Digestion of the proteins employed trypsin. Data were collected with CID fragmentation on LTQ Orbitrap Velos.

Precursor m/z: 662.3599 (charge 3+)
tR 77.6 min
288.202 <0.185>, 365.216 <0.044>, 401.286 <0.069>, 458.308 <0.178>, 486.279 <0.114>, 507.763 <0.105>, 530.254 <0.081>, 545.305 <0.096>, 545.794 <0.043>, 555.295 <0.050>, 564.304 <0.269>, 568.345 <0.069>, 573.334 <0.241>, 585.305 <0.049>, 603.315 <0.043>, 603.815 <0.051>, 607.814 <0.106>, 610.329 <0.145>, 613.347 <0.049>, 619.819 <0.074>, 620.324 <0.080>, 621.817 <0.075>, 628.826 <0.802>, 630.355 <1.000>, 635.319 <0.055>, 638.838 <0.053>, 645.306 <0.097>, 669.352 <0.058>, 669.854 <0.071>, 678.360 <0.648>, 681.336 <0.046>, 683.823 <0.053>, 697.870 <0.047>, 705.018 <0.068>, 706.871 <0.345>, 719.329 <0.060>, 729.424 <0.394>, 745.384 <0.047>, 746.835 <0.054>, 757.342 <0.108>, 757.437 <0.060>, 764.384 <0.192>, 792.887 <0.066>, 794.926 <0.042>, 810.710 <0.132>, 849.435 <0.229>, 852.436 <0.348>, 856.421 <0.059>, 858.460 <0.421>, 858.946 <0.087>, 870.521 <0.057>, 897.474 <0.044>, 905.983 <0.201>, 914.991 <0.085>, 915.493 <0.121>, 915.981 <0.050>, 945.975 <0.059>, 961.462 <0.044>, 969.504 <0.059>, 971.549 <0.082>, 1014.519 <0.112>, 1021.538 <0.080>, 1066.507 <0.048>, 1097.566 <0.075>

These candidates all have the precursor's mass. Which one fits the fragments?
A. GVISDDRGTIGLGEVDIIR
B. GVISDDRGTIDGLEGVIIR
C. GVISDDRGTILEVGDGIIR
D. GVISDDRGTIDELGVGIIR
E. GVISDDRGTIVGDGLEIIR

Pick C, GVISDDRGTILEVGDGIIR.

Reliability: firm
Interpreted peaks:
y2 288.202
y7^2 365.216
y3 401.286
y4 458.308
y9^2 486.279
b10^2 507.763
b11-18^2 555.295
b11^2 564.304
y5 573.334
y17^3 610.329
y12-17^2 613.347
b12-18^2 619.819
b12-18^2 iso1 620.324
b12^2 628.826
y6 630.355
b13-18^2 669.352
b13-18^2 iso1 669.854
b13^2 678.360
b14-18^2 697.870
b14^2 706.871
y7 729.424
b15^2 764.384
b17^2 849.435
y8 858.460
b18-17^2 897.474
b18^2 905.983
y17^2 914.991
y17^2 iso1 915.493
y9 971.549
b10 1014.519